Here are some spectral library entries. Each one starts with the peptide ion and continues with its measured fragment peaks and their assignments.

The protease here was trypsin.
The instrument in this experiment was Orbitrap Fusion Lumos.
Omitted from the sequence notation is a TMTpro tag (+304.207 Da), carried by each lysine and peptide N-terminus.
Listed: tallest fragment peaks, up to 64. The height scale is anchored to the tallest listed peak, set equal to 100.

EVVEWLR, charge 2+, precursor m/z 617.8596
159.091	11	W immonium
175.119	22	y1
201.123	5	?
215.102	4	?
216.098	3	?
226.822	13	?
229.118	4	?
230.170	9	?
271.176	6	y2-NH3
272.176	2	?
288.202	3	y2
295.676	4	?
305.213	5	tag ion
324.187	3	?
328.186	3	internal-VVE
358.735	2	?
359.725	3	?
373.721	3	?
376.288	3	?
388.287	3	?
404.283	11	?
434.256	11	b1
450.316	4	?
451.319	50	?
457.255	5	y3-NH3
474.282	25	y3
505.332	3	a2
533.325	21	b2
564.403	24	?
586.298	3	y4-NH3
590.341	4	?
603.325	3	y4
608.851	3	p-H2O^2
632.393	14	b3
646.365	5	?
647.368	53	?
647.436	3	?
665.451	12	?
702.393	4	y5
718.441	14	?
733.443	3	a4
745.437	6	?
746.435	56	?
761.432	39	b4
762.464	7	?
779.494	9	?
801.460	18	y6
845.503	10	?
919.519	5	a5
930.503	3	?
947.513	13	b5
959.528	3	?
960.530	41	?
987.524	2	?
1005.546	11	?
1060.565	7	?
1061.564	9	?
1062.567	14	?
1073.573	31	?
1077.585	66	?
1079.590	100	?
1101.569	2	?
1105.578	6	?
1107.584	9	?
Estimated probability: 0.99

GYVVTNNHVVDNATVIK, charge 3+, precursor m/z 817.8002
110.071	51	H immonium
209.139	4	internal-HV-CO
224.114	6	?
226.818	10	?
230.170	15	?
237.135	4	internal-HV
305.214	7	tag ion
330.141	4	internal-TNN
351.177	3	internal-NHV
362.237	3	b1
388.288	5	?
403.740	12	?
412.745	5	?
439.204	4	?
451.232	3	internal-HVVD
451.320	71	y1
460.762	5	?
483.220	5	?
497.304	5	a2
525.299	15	b2
564.404	63	y2
572.807	34	?
581.321	62	?
586.806	15	b8-NH3^2
595.318	100	b8^2
622.342	10	?
624.368	39	b3
630.854	14	?
636.343	11	b9-NH3^2
644.853	42	b9^2
663.473	27	y3
694.386	18	b10^2
700.413	3	y10^2
723.436	48	b4
743.386	4	b11-NH3^2
743.888	5	b11-NH3^2 isotope
751.900	20	b11^2
764.520	37	y4
794.926	4	?
808.922	16	b12^2
812.457	10	?
824.485	15	b5
835.557	16	y5
844.439	13	b13^2
885.957	13	b14-H2O^2
910.531	3	a6
920.516	5	b6-H2O
935.494	4	b15-H2O^2
935.992	6	b15-NH3^2
938.527	22	b6
949.601	20	y6
955.552	4	?
1024.577	7	a7
1035.549	5	b7-NH3
1047.611	3	y7-NH3
1052.569	75	b7
1064.628	25	y7
1075.598	3	?
1140.127	6	?
1146.674	7	y8-NH3
1148.135	11	?
1163.697	33	y8
1189.626	6	b8
1262.764	8	y9
Estimated probability: 0.99

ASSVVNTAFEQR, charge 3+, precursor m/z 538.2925
175.118	11	y1
198.087	5	internal-NT-H2O
214.118	6	internal-VN
216.097	8	internal-NT
226.816	24	?
226.832	7	?
230.170	6	?
257.650	4	?
269.124	5	?
286.151	6	y2-NH3
297.155	6	?
299.061	13	?
301.058	10	?
303.177	30	y2
305.213	7	tag ion
316.190	3	?
346.974	3	?
348.256	3	a1
376.251	14	b1
397.182	4	?
401.696	4	?
411.224	5	?
415.743	8	?
417.034	4	?
424.207	3	y7-H2O^2
432.218	15	y3
445.273	7	b2-H2O
451.319	12	?
463.282	15	b2
476.278	3	?
508.340	7	?
517.933	7	?
522.319	12	a3
532.304	44	b3-H2O
550.315	92	b3
579.287	48	y4
603.377	4	?
621.386	29	a4
631.372	20	b4-H2O
638.384	6	?
649.383	100	b4
650.324	37	y5
704.337	4	?
733.361	2	y6-H2O
745.407	2	?
748.451	24	b5
751.371	21	y6
761.351	2	?
831.373	3	?
847.400	18	y7-H2O
848.391	21	y7-NH3
849.535	2	?
862.498	3	b6
863.373	3	?
865.414	43	y7
946.476	6	y8-H2O
947.460	6	y8-NH3
964.483	7	y8
1404.483	2	?
Estimated probability: 0.99

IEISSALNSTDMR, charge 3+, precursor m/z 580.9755
175.118	9	y1
221.672	4	?
226.818	64	?
226.834	10	?
228.098	6	?
228.133	4	internal-LN
230.170	5	?
274.173	5	?
305.214	13	tag ion
306.158	51	y2
359.027	4	?
365.226	7	?
390.303	13	a1
399.737	7	?
418.297	53	b1
435.104	4	?
440.283	8	?
451.319	13	?
468.277	44	?
475.717	5	?
476.999	8	?
489.334	6	?
519.344	6	a2
522.232	6	y4
537.373	5	?
545.290	5	?
547.340	100	b2
553.366	15	?
563.352	6	?
609.265	26	y5
614.818	4	?
618.384	5	?
619.378	9	?
660.423	27	b3
694.390	6	?
705.300	4	y6-H2O
706.281	16	y6-NH3
723.308	61	y6
729.446	15	b4-H2O
733.404	28	?
734.406	33	?
745.395	5	?
745.464	5	?
747.452	10	b4
816.476	33	b5-H2O
823.420	4	?
834.487	11	b5
836.387	26	y7
846.484	7	?
847.491	11	?
887.511	7	b6-H2O
905.524	17	b6
907.427	14	y8
961.539	8	?
994.463	9	y9
1081.482	4	y10
Estimated probability: 0.99

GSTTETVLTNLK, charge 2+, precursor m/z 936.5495
198.961	9	?
226.815	100	?
226.831	46	?
230.170	23	?
305.215	26	tag ion
362.237	12	b1
431.639	8	?
451.321	38	y1
550.317	13	b3
564.406	13	y2
651.363	13	b4
678.445	26	y3
745.233	10	?
779.494	30	y4
780.404	27	b5
796.419	8	?
881.452	24	b6
892.579	40	y5
914.539	14	?
916.138	8	?
927.544	27	p-H2O^2
952.529	14	a7
962.511	18	b7-H2O
980.518	50	b7
1093.604	30	b8
1194.659	13	b9
1221.743	11	y8
1290.681	8	b10-H2O
1308.692	18	b10
1421.778	15	b11
1493.274	9	?
1612.367	8	?
1698.983	10	?
1710.969	22	?
1714.987	12	?
1715.971	28	?
1716.973	61	?
Estimated probability: 0.99

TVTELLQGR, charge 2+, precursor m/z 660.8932
175.119	9	y1
226.822	21	?
230.170	8	?
232.140	3	y2
242.150	2	?
248.194	1	?
294.687	1	?
305.214	5	tag ion
325.162	3	?
326.146	2	?
343.173	4	y3-NH3
344.181	1	internal-TEL
359.210	2	?
360.198	2	y3
378.263	1	a1
388.285	1	?
406.261	7	b1
418.299	2	?
424.754	2	?
442.752	2	?
451.319	5	?
456.257	2	y4-NH3
473.281	3	y4
505.329	6	b2
549.376	1	?
562.338	1	?
586.366	14	y5
590.324	7	?
601.856	2	?
606.379	4	b3
633.367	3	?
638.881	6	?
651.890	6	p-H2O^2
707.425	2	a4
715.409	3	y6
717.411	2	b4-H2O
728.381	1	?
735.420	19	b4
745.341	1	?
757.363	1	?
774.473	1	?
816.454	6	y7
848.502	19	b5
870.447	1	?
886.477	3	?
901.513	1	?
903.453	4	?
911.027	1	?
912.540	3	?
915.517	6	y8
961.584	7	b6
1016.566	4	?
1047.588	1	?
1073.591	2	?
1088.598	1	?
1089.623	2	?
1091.612	12	?
1146.634	7	?
1147.637	10	?
1158.636	6	?
1159.637	29	?
1163.651	69	?
1165.656	100	?
1304.097	1	?
Estimated probability: 0.99